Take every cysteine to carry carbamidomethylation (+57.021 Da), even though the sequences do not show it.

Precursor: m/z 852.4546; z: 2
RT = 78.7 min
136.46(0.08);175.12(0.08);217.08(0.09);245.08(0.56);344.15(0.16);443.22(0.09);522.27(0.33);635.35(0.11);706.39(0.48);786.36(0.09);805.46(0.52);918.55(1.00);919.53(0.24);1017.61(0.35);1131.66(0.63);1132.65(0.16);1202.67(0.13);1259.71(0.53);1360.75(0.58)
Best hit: DEVTGANVLVAIFAER - 0.99
Mods: none
Calculated mass: 1702.8890 Da
Precursor error: +3.3 ppm
Intensity explained: 91%
Backbone bonds with an ion: 12 of 15
Observed mass: 1702.895 Da
Identified fragments: 918.55 y8; 1131.66 y10; 1360.75 y13; 245.08 b2; 1259.71 y12; 805.46 y7; 706.39 y6; 1017.61 y9; 522.27 y4; 344.15 b3; 1202.67 y11; 635.35 y5; 786.36 b8; 217.08 a2; 175.12 y1

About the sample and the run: The sample was sourced from Brucella abortus. The sample: strain: 104-M; material: cells. Proteolysis was carried out with trypsin. Instrument for these spectra: Q Exactive.